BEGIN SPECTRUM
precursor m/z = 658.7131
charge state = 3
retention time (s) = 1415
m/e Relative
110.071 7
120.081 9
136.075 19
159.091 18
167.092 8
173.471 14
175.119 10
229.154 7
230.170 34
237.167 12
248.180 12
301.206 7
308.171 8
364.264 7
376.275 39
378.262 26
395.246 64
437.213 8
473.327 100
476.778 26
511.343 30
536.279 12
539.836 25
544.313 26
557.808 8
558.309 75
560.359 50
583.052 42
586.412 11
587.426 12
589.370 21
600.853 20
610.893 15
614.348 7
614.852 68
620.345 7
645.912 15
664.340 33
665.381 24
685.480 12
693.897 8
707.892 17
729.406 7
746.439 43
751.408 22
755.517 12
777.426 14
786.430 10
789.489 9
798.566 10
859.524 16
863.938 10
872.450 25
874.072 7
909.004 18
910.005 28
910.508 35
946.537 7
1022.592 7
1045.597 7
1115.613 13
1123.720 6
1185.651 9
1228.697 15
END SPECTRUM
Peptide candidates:
- (tmt)-K(tmt)SDYYLWSPK(tmt) (confidence 0.99)
Mods: a TMT 6/10/11-plex tag on the N-terminus, a TMT 6/10/11-plex tag on K1 and a TMT 6/10/11-plex tag on K10
Calculated mass: 1973.1231 Da
Precursor mass error: -2.8 ppm
Explained intensity: 52%
Backbone bonds with an ion: 8 of 9
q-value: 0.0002
From protein: Vacuolar protein sorting/targeting protein 10 (CTHT_0009300, G0S0A2)
Residues: 1245-1254
Species: Chaetomium thermophilum
Observed mass: 1973.117 Da
What each peak is:
imm Y 136.075
imm W 159.091
cleaved tag 230.170
y2(2+) 237.167
y1 376.275
b3(2+) 395.246
y2 473.327
b4(2+) 476.778
b5(2+) 558.309
y3 560.359
b1 587.426
b6(2+) 614.852
b7(2+) 707.892
y4-NH3 729.406
y4 746.439
b8(2+) 751.408
b3 789.489
y5 859.524
y6 1022.592
b5 1115.613
y7 1185.651
b6 1228.697
Probably mixed in: (tmt)-K(tmt)PAPPEVLVK(tmt)PL, charge 3, m/z 659.10; its peaks: y2 229.154, y3 586.412, y4 685.480, b3 755.517, y5 798.566, y8 1123.720

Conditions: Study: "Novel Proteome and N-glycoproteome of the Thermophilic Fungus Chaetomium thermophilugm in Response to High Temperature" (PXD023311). Sample origin: Thermochaetoides thermophila. Recorded for this sample: strain: CGMCC 3.17990; material: mycelium; medium: CCM medium; time: 3 days growth; temperature: 30, 50 and 55 °C mixed in one TMT set; fraction: 3. The peptides result from digestion with trypsin. Spectra were acquired by HCD fragmentation; the instrument was Q Exactive Plus.